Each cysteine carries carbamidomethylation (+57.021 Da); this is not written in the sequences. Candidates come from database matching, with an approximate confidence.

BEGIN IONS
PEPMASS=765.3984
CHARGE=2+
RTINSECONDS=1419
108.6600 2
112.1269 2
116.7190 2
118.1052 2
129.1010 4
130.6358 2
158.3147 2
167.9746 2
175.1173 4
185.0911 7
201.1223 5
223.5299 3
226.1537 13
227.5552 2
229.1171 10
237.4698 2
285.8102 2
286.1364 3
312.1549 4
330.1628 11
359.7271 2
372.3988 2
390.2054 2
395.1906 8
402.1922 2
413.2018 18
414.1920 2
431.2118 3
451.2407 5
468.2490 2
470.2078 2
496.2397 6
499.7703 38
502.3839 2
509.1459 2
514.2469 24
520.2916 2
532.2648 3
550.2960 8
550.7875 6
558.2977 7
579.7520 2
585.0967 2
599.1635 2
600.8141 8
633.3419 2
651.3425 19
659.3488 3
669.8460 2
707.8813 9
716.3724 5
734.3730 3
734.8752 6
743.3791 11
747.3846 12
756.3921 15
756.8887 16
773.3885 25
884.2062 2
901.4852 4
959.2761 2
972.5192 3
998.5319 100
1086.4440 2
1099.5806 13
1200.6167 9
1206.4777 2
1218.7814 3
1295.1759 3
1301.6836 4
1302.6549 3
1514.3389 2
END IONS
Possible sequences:
1) DLTTTPKGGTPAGSAR (confidence 0.99)
PTMs: none; Molecular formula: C63H108N20O24; Share of listed intensity explained: 73%; Bond coverage: 12 of 15; Source protein: Dihydropyrimidinase-related protein 3 (DPYSL3, Q14195); Protein's organism: Homo sapiens; Neutral mass: 1528.782 Da
Fragment assignments: 175.1173 y1 | 201.1223 a2 | 226.1537 internal PK | 229.1171 b2 | 312.1549 b3-H2O | 330.1628 b3 | 390.2054 y4 | 413.2018 b4-H2O | 431.2118 b4 | 451.2407 y10++ | 499.7703 y11++ | 514.2469 b5-H2O | 532.2648 b5 | 550.2960 y12++ | 558.2977 y6 | 600.8141 y13++ | 651.3425 y14++ | 659.3488 y7 | 707.8813 y15++ | 716.3724 y8 | 756.3921 parent-H2O++ | 756.8887 parent-NH3++ | 773.3885 y9 | 901.4852 y10 | 998.5319 y11 | 1099.5806 y12 | 1200.6167 y13 | 1301.6836 y14

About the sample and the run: The biological source of the sample is Homo sapiens. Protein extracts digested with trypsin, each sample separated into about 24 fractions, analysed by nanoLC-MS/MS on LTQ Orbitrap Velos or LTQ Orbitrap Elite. The experiment used HCD for fragmentation.